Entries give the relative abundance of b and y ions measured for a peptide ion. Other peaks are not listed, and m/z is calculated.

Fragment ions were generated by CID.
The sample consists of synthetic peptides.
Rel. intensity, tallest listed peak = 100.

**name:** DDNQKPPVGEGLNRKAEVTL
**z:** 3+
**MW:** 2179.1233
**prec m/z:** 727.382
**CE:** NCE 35
231.061 1 <b2>
233.150 3 <y2>
345.104 3 <b3>
473.163 10 <b4>
532.298 1 <y5>
550.825 7 <y10++>
569.262 3 <b11++>
601.258 3 <b5>
625.804 3 <b12++>
643.857 6 <y12++>
660.393 4 <y6>
693.391 1 <y13++>
698.310 4 <b6>
741.917 7 <y14++>
760.876 1 <b14++>
790.444 100 <y15++>
824.924 4 <b15++>
854.491 31 <y16++>
860.442 7 <b16++>
894.432 3 <b8>
918.521 3 <y17++>
924.964 11 <b17++>
930.537 3 <y8>
951.453 1 <b9>
974.498 19 <b18++>
975.542 11 <y18++>
1025.022 1 <b19++>
1080.496 4 <b10>
1100.642 1 <y10>
1137.517 1 <b11>

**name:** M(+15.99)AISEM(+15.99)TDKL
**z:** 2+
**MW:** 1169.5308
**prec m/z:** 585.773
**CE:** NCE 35
219.080 23 <b2>
260.197 19 <y2>
312.157 2 <y5++>
332.164 62 <b3>
375.224 7 <y3>
376.678 2 <y6++>
419.196 8 <b4>
420.194 6 <y7++>
476.271 20 <y4>
512.255 16 <y9++>
520.225 72 <b9++>
548.238 6 <b5>
623.307 8 <y5>
695.274 8 <b6>
752.349 10 <y6>
796.322 7 <b7>
839.382 100 <y7>
911.349 26 <b8>
952.466 33 <y8>
1023.503 2 <y9>
1039.443 7 <b9>

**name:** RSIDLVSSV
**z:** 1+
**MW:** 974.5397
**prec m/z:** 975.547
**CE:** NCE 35
357.224 4 <b3>
472.251 100 <b4>
585.336 8 <b5>
684.404 9 <b6>
771.436 10 <b7>
858.468 36 <b8>

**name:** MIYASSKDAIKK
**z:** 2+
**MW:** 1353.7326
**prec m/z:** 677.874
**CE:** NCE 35
245.132 11 <b2>
275.208 8 <y2>
391.199 1 <b7++>
395.245 2 <y7++>
408.195 11 <b3>
438.761 4 <y8++>
459.329 25 <y4>
474.280 11 <y9++>
479.232 5 <b4>
555.811 100 <y10++>
566.264 4 <b5>
574.356 13 <y5>
604.821 9 <b11++>
612.353 17 <y11++>
702.451 5 <y6>
781.391 2 <b7>
789.483 16 <y7>
876.515 42 <y8>
896.418 28 <b8>
947.552 32 <y9>
967.455 8 <b9>
1080.539 35 <b10>
1110.615 46 <y10>
1208.634 22 <b11>
1223.699 3 <y11>

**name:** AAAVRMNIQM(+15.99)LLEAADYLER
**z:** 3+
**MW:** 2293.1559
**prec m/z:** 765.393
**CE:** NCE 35
304.162 13 <y2>
383.690 2 <y6++>
414.231 1 <b8++>
417.246 12 <y3>
419.209 2 <y7++>
469.288 3 <b5>
478.261 3 <b9++>
540.272 3 <y9++>
551.778 24 <b10++>
580.309 50 <y4>
596.814 3 <y10++>
600.329 7 <b6>
608.320 68 <b11++>
664.862 69 <b12++>
670.332 7 <y11++>
695.336 67 <y5>
714.372 7 <b7>
729.384 100 <b13++>
734.361 14 <y12++>
790.903 3 <y13++>
800.421 54 <b15++>
827.456 13 <b8>
837.410 50 <y7>
847.925 3 <y14++>
857.934 36 <b16++>
913.445 5 <y15++>
939.466 32 <b17++>
955.514 6 <b9>
966.453 68 <y8>
991.495 5 <y16++>
996.008 55 <b18++>
1041.030 4 <y17++>
1060.529 28 <b19++>
1076.548 3 <y18++>
1079.537 13 <y9>
1102.550 5 <b10>
1192.621 2 <y10>
1215.634 8 <b11>
1328.718 4 <b12>
1339.656 2 <y11>

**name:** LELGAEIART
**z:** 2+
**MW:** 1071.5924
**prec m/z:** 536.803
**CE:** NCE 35
243.134 43 <b2>
276.167 10 <y2>
347.204 20 <y3>
356.218 13 <b3>
413.239 7 <b4>
415.740 33 <y8++>
460.288 23 <y4>
477.274 100 <b9++>
480.261 7 <y9++>
484.277 20 <b5>
589.330 27 <y5>
613.319 10 <b6>
660.367 77 <y6>
717.389 57 <y7>
726.403 13 <b7>
797.440 10 <b8>
830.473 93 <y8>
953.541 3 <b9>

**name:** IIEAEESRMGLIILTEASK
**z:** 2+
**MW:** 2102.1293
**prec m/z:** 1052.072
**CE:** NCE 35
305.182 7 <y3>
356.218 4 <b3>
434.225 16 <y4>
494.308 4 <y9++>
522.819 5 <y10++>
530.261 2 <b9++>
535.272 33 <y5>
556.298 4 <b5>
558.771 11 <b10++>
588.339 7 <y11++>
615.313 28 <b11++>
648.356 40 <y6>
671.855 21 <b12++>
685.340 11 <b6>
709.905 14 <y13++>
728.397 11 <b13++>
761.440 47 <y7>
772.372 16 <b7>
774.427 18 <y14++>
784.939 5 <b14++>
835.463 14 <b15++>
838.948 7 <y15++>
874.524 58 <y8>
928.473 30 <b8>
935.503 2 <b17++>
938.988 16 <y17++>
979.019 70 <b18++>
987.608 42 <y9>
995.530 4 <y18++>
1044.630 11 <y10>
1059.514 7 <b9>
1116.535 33 <b10>
1175.670 12 <y11>
1229.620 47 <b11>
1331.771 5 <y12>
1342.703 100 <b12>
1418.804 23 <y13>
1455.788 67 <b13>
1547.846 7 <y14>
1568.872 61 <b14>
1669.919 16 <b15>
1676.889 2 <y15>
1747.926 4 <y16>
1798.962 28 <b16>
1869.999 21 <b17>
1876.969 5 <y17>
1957.031 9 <b18>

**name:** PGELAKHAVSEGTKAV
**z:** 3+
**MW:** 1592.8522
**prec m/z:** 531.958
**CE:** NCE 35
155.081 2 <b2>
189.123 5 <y2>
284.124 10 <b3>
298.674 2 <b6++>
317.218 3 <y3>
346.185 1 <y7++>
367.203 4 <b7++>
395.719 5 <y8++>
397.208 12 <b4>
402.722 35 <b8++>
418.266 4 <y4>
431.237 4 <y9++>
452.256 100 <b9++>
468.245 14 <b5>
475.287 26 <y5>
495.772 32 <b10++>
499.767 45 <y10++>
560.293 26 <b11++>
563.814 6 <y11++>
588.804 10 <b12++>
596.340 12 <b6>
599.333 24 <y12++>
604.330 9 <y6>
639.328 28 <b13++>
655.875 21 <y13++>
691.362 66 <y7>
703.375 62 <b14++>
720.396 25 <y14++>
733.399 5 <b7>
738.894 14 <b15++>
748.907 36 <y15++>
790.430 17 <y8>
804.436 2 <b8>
861.468 8 <y9>
903.505 4 <b9>
998.527 2 <y10>

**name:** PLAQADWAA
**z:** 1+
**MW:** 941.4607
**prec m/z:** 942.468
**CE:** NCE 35
282.181 2 <b3>
410.240 18 <b4>
462.198 2 <y4>
481.277 15 <b5>
533.235 5 <y5>
596.304 51 <b6>
661.294 6 <y6>
732.331 7 <y7>
782.383 63 <b7>
853.420 100 <b8>

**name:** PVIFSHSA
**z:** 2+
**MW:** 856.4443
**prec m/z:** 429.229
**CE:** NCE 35
177.087 7 <y2>
197.128 49 <b2>
201.093 6 <y4++>
310.213 19 <b3>
314.146 6 <y3>
341.190 15 <b6++>
384.706 63 <b7++>
401.178 15 <y4>
457.281 4 <b4>
544.313 1 <b5>
548.246 31 <y5>
661.330 100 <y6>
681.372 9 <b6>
760.399 7 <y7>
768.404 3 <b7>

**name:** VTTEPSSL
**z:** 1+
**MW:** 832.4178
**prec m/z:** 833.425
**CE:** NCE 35
306.166 2 <y3>
403.219 100 <y4>
431.214 4 <b4>
528.266 1 <b5>
532.261 4 <y5>
615.298 8 <b6>
633.309 8 <y6>
702.330 16 <b7>
734.357 2 <y7>

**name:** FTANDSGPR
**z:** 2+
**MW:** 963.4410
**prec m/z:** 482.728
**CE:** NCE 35
249.123 31 <b2>
272.172 4 <y2>
329.193 14 <y3>
358.670 4 <y7++>
409.194 7 <y8++>
416.225 25 <y4>
434.203 14 <b4>
531.252 12 <y5>
549.230 11 <b5>
636.262 2 <b6>
645.295 25 <y6>
716.332 100 <y7>
817.380 10 <y8>